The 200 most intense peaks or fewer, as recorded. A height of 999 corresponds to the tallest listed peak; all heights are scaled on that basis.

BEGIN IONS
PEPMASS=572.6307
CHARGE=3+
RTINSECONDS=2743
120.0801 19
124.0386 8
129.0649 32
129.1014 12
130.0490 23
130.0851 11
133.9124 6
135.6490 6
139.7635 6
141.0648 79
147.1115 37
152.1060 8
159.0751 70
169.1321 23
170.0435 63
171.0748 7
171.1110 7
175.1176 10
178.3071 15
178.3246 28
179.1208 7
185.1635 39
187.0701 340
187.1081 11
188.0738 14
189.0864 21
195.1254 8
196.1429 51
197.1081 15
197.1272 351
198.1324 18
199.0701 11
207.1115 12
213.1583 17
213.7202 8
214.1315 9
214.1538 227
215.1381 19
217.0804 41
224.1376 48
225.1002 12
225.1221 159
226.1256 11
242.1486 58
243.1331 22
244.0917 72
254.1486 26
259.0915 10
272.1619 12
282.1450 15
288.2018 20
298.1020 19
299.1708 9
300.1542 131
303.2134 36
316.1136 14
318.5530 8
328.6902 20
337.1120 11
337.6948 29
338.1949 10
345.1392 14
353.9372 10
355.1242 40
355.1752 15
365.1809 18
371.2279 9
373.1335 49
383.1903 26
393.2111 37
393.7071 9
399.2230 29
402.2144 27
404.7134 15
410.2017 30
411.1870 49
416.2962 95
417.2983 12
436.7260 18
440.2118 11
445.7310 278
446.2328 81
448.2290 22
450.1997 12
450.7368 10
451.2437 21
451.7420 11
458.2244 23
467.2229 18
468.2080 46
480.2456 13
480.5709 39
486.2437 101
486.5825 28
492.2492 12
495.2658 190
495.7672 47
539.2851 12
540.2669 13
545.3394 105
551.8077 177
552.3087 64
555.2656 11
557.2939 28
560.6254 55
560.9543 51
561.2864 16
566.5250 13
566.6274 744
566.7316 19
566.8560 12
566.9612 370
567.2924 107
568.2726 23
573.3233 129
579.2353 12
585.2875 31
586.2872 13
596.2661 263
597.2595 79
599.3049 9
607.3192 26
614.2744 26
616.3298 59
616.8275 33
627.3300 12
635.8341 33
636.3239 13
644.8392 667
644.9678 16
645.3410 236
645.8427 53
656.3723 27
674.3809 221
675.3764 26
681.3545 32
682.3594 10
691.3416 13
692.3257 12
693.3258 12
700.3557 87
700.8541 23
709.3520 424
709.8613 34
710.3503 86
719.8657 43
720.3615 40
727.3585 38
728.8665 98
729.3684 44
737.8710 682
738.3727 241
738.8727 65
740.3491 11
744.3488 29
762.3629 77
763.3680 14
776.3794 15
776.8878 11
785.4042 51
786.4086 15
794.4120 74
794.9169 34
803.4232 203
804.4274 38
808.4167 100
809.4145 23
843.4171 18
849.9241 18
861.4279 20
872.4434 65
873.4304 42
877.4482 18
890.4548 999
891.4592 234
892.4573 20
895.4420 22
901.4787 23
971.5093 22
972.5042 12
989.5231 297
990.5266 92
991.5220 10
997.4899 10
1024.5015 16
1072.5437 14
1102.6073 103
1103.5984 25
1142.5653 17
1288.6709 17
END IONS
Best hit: QLGEGELVSEEELRK 0.99
Mods: none; Bond coverage: 14 of 14; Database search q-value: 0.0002; Residues the ladder does not order: none
Ion assignments:
| m/z | ion |
|---|---|
| 890.4548 | y(7) |
| 566.6274 | precursor-H2O+++ |
| 737.8710 | y(13)++ |
| 644.8392 | y(11)++ |
| 566.9612 | precursor-H2O+++ 13C |
| 187.0701 | int. GE |
| 989.5231 | y(8) |
| 445.7310 | y(7)++ |
| 596.2661 | b(6)-H2O |
| 738.3727 | y(13)++ 13C |
| 645.3410 | y(11)++ 13C |
| 891.4592 | y(7) 13C |
| 214.1538 | a(2) |
| 674.3809 | y(5) |
| 803.4232 | y(6) |
| 495.2658 | y(8)++ |
| 551.8077 | y(9)++ |
| 225.1221 | b(2)-NH3 |
| 300.1542 | int. LGE |
| 567.2924 | precursor-H2O+++ 13C2 |
| 545.3394 | y(4) |
| 1102.6073 | y(9) |
| 808.4167 | b(8)-H2O |
| 728.8665 | y(13)-H2O++ |
| 416.2962 | y(3) |
| 990.5266 | y(8) 13C |
| 700.3557 | y(12)-H2O++ |
| 446.2328 | y(7)++ 13C |
| 794.4120 | y(14)++ |
| 244.0917 | int. GEG |
| 159.0751 | int. GE-CO |
| 872.4434 | y(7)-H2O |
| 738.8727 | y(13)++ 13C2 |
| 552.3087 | y(9)++ 13C |
| 616.3298 | y(10)++ |
| 242.1486 | b(2) |
| 645.8427 | y(11)++ 13C2 |
| 373.1335 | int. GEGE |
| 411.1870 | b(4)-NH3 |
| 224.1376 | b(2)-H2O |
| 495.7672 | y(8)++ 13C |
| 468.2080 | b(5)-NH3 |
| 729.3684 | y(13)-H2O++ 13C |
| 873.4304 | y(7)-NH3 |
| 217.0804 | int. SE |
| 185.1635 | int. LV-CO |
| 804.4274 | y(6) 13C |
| 727.3585 | b(7) |
| 393.2111 | y(6)-H2O++ |
| 147.1115 | y(1) |
| 303.2134 | y(2) |
| 794.9169 | y(14)++ 13C |
| 616.8275 | y(10)++ 13C |
| 635.8341 | y(11)-H2O++ |
| 410.2017 | b(4)-H2O |
| 337.6948 | y(5)++ |
| 399.2230 | int. GELV |
| 402.2144 | y(6)++ |
| 656.3723 | y(5)-H2O |
| 614.2744 | b(6) |
| 607.3192 | y(10)-H2O++ |
| 700.8541 | y(12)-H2O++ 13C |
| 809.4145 | b(8)-H2O 13C |
| 895.4420 | b(9)-H2O |
| 971.5093 | y(8)-H2O |
| 243.1331 | int. EL |
| 189.0864 | int. SE-CO |
| 892.4573 | y(7) 13C2 |
| 328.6902 | y(5)-H2O++ |
| 215.1381 | int. EL-CO |
| 298.1020 | int. EGE-H2O |
| 467.2229 | b(5)-H2O |
| 436.7260 | y(7)-H2O++ |
| 213.1583 | int. LV |
| 1288.6709 | y(11) |
| 776.3794 | b(14)-H2O++ |
| 282.1450 | b(3)-NH3 |
| 316.1136 | int. EGE |
| 188.0738 | int. GE 13C |
| 636.3239 | y(11)-NH3++ |
| 492.2492 | y(13)+++ |
| 972.5042 | y(8)-H2O 13C |
| 129.1014 | y(1)-H2O |
| 417.2983 | y(3) 13C |
| 187.1081 | int. VS |
| 226.1256 | b(2)-NH3 13C |
| 199.0701 | int. SE-H2O |
| 776.8878 | b(14)-H2O++ 13C |
| 130.0851 | y(1)-NH3 |
| 259.0915 | int. EE |
| 991.5220 | y(8) 13C2 |
| 338.1949 | y(5)++ 13C |
| 299.1708 | b(3) |
| 171.1110 | int. LG |

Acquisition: Species in the dataset: Yarrowia lipolytica and Rhodotorula toruloides. Experimental condition: strain: IFO0880; material: cells; method: label-free data-dependent acquisition, Orbitrap Fusion Lumos. Digested with trypsin. Fragmentation type: HCD.